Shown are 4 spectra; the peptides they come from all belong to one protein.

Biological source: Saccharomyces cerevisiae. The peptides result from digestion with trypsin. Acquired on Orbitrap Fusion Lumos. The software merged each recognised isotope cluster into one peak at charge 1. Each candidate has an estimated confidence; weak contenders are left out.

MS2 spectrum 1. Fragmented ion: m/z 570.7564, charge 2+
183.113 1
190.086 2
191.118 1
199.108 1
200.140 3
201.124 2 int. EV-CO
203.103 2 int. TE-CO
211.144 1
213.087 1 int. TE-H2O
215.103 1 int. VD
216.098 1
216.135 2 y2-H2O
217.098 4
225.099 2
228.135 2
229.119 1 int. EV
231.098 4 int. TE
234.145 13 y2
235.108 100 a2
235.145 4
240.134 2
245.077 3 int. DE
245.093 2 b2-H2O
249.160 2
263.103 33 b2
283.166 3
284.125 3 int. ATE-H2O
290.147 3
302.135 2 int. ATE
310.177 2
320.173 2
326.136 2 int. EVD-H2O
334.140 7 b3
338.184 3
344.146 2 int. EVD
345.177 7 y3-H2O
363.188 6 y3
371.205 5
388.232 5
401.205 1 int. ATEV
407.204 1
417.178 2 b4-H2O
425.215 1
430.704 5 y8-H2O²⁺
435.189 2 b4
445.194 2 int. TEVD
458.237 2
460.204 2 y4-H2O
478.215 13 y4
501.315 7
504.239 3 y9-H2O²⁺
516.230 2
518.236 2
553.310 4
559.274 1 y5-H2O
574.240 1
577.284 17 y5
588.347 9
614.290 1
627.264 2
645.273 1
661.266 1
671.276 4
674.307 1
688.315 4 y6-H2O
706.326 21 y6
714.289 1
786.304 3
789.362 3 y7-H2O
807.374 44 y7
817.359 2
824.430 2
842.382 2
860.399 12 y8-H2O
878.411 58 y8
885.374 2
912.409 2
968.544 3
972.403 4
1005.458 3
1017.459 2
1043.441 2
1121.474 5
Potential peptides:
* DFATEVDESK (very high, 99%)

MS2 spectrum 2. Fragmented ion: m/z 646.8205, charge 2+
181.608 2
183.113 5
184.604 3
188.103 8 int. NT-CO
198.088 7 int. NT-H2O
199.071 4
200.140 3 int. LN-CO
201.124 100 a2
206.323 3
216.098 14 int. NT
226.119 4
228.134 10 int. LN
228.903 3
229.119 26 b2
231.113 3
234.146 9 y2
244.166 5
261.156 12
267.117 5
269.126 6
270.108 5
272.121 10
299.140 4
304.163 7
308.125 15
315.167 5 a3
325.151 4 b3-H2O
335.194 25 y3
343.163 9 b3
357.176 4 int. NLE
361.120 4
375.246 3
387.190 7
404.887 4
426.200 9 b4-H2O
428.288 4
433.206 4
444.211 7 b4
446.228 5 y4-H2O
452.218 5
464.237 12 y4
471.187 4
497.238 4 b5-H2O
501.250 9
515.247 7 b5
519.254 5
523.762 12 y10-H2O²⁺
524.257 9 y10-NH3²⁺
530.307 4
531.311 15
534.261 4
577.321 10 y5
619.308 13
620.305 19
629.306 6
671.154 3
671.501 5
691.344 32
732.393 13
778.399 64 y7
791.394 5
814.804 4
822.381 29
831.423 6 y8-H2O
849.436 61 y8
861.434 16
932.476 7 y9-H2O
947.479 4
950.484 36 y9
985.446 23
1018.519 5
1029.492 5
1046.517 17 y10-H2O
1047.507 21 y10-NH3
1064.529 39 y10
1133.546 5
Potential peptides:
* DLNTASNLETSK (very high, 99%)

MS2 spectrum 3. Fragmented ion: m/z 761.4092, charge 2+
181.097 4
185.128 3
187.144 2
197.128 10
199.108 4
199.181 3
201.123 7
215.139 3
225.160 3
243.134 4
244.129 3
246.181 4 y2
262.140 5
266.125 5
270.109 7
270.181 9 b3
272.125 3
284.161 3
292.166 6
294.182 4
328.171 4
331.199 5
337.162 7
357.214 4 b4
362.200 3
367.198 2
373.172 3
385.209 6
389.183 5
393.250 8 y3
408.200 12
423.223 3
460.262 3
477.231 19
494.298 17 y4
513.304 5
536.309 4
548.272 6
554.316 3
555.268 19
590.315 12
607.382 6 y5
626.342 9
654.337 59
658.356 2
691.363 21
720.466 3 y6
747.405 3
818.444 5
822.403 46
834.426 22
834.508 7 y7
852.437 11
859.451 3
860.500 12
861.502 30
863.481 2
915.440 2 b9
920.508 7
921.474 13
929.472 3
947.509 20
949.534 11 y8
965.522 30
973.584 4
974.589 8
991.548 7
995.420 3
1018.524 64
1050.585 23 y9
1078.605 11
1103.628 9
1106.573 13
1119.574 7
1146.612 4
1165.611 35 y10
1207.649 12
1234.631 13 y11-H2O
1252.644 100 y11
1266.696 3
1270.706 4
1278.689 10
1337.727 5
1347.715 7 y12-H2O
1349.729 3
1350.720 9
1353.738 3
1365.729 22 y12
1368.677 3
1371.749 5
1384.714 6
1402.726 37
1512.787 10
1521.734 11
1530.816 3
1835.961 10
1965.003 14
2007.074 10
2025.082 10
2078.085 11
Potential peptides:
* GVISDTDNLLTFVK (very high, 99%)

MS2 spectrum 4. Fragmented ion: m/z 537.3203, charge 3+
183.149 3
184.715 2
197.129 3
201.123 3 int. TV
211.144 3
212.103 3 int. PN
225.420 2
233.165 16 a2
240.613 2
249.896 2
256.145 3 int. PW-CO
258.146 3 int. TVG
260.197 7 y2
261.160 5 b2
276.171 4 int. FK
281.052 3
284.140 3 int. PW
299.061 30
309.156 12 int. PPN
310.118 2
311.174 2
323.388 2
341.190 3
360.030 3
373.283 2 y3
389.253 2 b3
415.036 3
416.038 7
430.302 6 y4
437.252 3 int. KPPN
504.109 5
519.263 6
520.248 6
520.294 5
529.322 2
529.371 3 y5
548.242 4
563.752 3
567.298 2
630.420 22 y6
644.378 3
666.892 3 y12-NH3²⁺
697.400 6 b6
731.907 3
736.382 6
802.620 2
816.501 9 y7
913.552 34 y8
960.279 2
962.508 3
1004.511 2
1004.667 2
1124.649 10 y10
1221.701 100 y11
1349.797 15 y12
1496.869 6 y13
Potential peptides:
* IFKPPNPWTVGILK (very high, 99%)

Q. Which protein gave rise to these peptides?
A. General negative regulator of transcription subunit 1 (CDC39, P25655).